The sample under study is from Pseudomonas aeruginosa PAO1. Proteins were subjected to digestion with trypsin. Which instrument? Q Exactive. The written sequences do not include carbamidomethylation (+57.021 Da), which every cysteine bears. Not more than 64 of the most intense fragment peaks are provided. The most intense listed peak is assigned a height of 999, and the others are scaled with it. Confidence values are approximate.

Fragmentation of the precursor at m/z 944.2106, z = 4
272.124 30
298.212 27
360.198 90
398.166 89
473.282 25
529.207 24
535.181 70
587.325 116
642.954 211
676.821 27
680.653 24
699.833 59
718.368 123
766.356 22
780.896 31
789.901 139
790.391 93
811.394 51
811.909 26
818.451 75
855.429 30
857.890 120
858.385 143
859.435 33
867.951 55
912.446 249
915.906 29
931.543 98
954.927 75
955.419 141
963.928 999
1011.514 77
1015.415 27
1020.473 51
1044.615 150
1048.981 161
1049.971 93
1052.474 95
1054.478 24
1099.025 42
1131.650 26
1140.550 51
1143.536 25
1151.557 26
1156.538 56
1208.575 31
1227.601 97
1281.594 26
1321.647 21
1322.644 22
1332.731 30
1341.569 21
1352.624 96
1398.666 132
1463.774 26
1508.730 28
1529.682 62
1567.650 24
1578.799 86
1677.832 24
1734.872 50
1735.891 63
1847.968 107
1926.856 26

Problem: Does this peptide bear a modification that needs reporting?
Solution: No.

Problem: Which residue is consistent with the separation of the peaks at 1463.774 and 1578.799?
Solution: They sit 115.025 apart, and that matches aspartate (D) (residue mass 115.027).

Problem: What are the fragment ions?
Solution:
mz,ion
360.198,y4
473.282,y5 +L
587.325,y6 +N
718.368,y7 +M
855.429,y8 +H
912.446,y9 +G
1011.514,y10 +V
1140.550,y11 +E
1227.601,y12 +S
1398.666,y14 +GN
699.833,y14++
1529.682,y15 +M
857.890,y17++ +GQ
1926.856,y19 +PD
963.928,y19++
642.954,y19+++
1020.473,y20++ +L
680.653,y20+++
1048.981,y21++ +G
298.212,b3 +LLA
818.451,b8
931.543,b9 +L
1044.615,b10 +I
1131.650,b11 +S
1332.731,b14 +GSG
1463.774,b15 +M
1578.799,b16 +D
789.901,b16++
1734.872,b18 +VG
867.951,b18++
1847.968,b19 +L
954.927,y19-H2O++
955.419,y19-NH3++
780.896,b16-H2O++
859.435,b18-NH3++
1208.575,b25-NH3++
272.124,int. DVG
398.166,int. PDGQ
529.207,int. PDGQM
858.385,y17++ 13C

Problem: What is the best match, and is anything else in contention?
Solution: {"LLATQPHGLISGSGMDVGLPDGQMGNSEVGHMNLGAGR": "high"}

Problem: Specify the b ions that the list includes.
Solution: b3, b8, b9, b10, b11, b14, b15, b16, b18 and b19.